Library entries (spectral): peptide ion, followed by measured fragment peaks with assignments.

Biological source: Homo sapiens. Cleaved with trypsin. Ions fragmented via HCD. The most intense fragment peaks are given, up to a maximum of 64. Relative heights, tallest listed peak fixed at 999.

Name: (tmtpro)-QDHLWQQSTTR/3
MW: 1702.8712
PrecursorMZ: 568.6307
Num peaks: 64
120.080 135
136.075 159
141.102 86
157.097 52
158.092 82 y1-17
159.091 227 imm W
167.081 81
175.119 315 y1
185.092 64
225.098 67
227.842 212
230.170 191
233.180 92
249.087 54
263.084 63
276.097 51
280.111 302
305.213 193 intact tag
308.106 102
323.224 999
329.185 629
330.144 56
343.183 449 b3(2+)
368.134 97
379.143 75
386.145 579
388.287 111
396.129 59
399.724 110 b4(2+)
414.140 216
429.756 47
433.272 111 b1
440.282 49
451.318 256
464.245 101 y4
470.568 84
498.784 54
501.172 104
522.356 54
540.182 48
547.861 108
548.298 672 b2
548.362 116
548.542 47
548.791 49
552.365 192
575.276 58 y5-17
587.337 88
592.303 199 y5
593.341 53
617.642 95
627.214 75
657.362 85 a3
667.392 50
685.356 255 b3
703.334 115 y6-17
719.393 74
720.360 399 y6
764.445 161
798.441 55 b4
889.412 51 y7-17
902.487 54
906.439 578 y7
1019.523 211 y8
How sure: confident, 99%

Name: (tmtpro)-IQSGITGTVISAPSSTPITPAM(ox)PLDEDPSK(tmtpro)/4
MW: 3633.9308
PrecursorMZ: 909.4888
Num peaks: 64
159.076 53 int. TG
169.097 133 int. AP
183.149 210 int. PI-28
185.092 90 int. PS
211.144 111 int. PI
227.842 65
242.113 228
254.113 67
270.144 50 int. TPA
294.180 62 int. TPI-18
305.213 62 intact tag
312.191 126 int. TPI
316.132 223 int. PAM(ox)
318.205 84 y3(2+)
326.170 70 int. PLD
336.703 64
337.150 57
355.160 134
373.171 79 int. PSST
402.250 90
417.179 52 int. TPAM(ox)
418.297 153 b1
443.769 58
451.318 174 y1
452.774 241
472.279 107
522.802 305
531.808 140
538.350 137 y2
546.355 146 b2
558.339 74
570.238 142 int. PLDED
572.337 357
602.821 113 y8(2+)
627.314 52 int. PITPAM(ox)
633.387 101 b3
634.399 52
635.403 999 y3
666.343 65
672.396 60 b4-18
684.353 73
690.408 449 b4
750.429 175 y4
760.383 96 y11(2+)
775.497 83 a5
803.492 596 b5
879.471 130 y5
885.363 68
904.539 169 b6
915.975 76 y14(2+)
961.560 100 b7
994.498 167 y6
1044.597 317 b8-18
1062.608 218 b8
1102.055 78 y18(2+)
1143.667 65 b9-18
1161.677 150 b9
1204.634 322 y8
1274.758 111 b10
1361.790 63 b11
1414.817 99 b12-18
1432.827 71 b12
1455.760 94 y11-64
1519.758 136 y11
How sure: confident, 99%

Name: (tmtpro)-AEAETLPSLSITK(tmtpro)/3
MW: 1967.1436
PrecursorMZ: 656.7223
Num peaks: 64
120.080 139
138.055 213
157.097 153 int. PS-28
167.081 245 int. PS-18
168.065 117
173.128 100 int. SL-28
185.092 206 int. PS
201.123 101 int. SL
204.086 110
217.081 58
227.844 93
230.170 140
233.180 61
272.163 92
274.091 95
280.165 132 int. LPS-18
286.161 268
298.175 69 int. LPS
305.213 143 intact tag
335.695 103
367.197 252
376.250 114 b1
385.207 97 int. PSLS
388.287 53
394.708 109
400.216 176
400.718 201
403.714 65
406.261 65
434.255 437
440.281 110
451.318 459 y1
464.737 229
465.239 305
505.292 245 b2
522.355 123
525.329 60 y7(2+)
543.319 94
552.366 999 y2
552.829 61
553.332 64
556.291 74
571.314 503
576.329 278 b3
626.865 125
637.381 74
665.450 197 y3
670.384 70
677.376 68 a4
683.407 74
705.372 445 b4
752.481 357 y4
762.393 87
778.424 72 a5
788.408 475 b5-18
791.443 88
791.945 124
806.419 730 b5
865.565 56 y5
891.507 81 a6
901.492 233 b6-18
919.503 579 b6
952.597 53 y6
1049.648 124 y7
How sure: confident, 99%